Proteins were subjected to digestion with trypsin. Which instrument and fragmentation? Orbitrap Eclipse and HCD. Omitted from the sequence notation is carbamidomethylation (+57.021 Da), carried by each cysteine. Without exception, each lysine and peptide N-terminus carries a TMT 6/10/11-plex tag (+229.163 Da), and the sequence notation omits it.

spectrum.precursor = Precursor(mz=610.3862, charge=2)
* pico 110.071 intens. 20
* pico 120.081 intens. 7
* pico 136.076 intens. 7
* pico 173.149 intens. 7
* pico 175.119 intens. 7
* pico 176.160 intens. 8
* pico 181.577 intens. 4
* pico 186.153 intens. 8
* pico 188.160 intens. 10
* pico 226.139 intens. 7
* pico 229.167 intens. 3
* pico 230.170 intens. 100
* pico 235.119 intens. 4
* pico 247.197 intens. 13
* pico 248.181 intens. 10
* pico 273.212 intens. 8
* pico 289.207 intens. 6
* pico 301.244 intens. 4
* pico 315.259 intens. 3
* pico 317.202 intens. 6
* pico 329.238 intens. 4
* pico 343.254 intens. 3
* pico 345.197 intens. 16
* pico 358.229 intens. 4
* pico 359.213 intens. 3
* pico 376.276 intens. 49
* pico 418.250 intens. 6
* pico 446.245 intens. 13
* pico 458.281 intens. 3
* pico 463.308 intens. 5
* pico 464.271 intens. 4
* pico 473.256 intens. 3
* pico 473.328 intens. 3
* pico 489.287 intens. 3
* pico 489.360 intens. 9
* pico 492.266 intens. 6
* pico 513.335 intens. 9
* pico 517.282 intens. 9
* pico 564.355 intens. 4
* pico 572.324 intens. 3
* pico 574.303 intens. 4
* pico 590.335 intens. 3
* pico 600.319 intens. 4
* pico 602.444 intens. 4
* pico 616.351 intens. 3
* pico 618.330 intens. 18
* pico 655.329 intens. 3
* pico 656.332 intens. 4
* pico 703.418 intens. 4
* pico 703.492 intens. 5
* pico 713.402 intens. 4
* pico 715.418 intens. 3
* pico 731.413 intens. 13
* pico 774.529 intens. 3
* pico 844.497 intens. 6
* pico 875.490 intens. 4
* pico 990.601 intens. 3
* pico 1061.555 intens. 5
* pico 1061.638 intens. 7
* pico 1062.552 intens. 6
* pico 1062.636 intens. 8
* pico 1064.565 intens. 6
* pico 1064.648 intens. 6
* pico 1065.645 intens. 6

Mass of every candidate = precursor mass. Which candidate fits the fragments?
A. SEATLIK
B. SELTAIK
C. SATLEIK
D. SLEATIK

A, SEATLIK. Match counts for b and y ions: 11 for A, 7 for B, 6 for C and 5 for D.

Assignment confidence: high
Assignments: whole tag (230.170), a1 (289.207), b1 (317.202), y1 (376.276), a2 (418.250), b2 (446.245), a3 (489.287), y2 (489.360), b3 (517.282), a4 (590.335), b4-H2O (600.319), y3 (602.444), b4 (618.330), a5 (703.418), y4 (703.492), b5-H2O (713.402), b5 (731.413), y5 (774.529), b6 (844.497)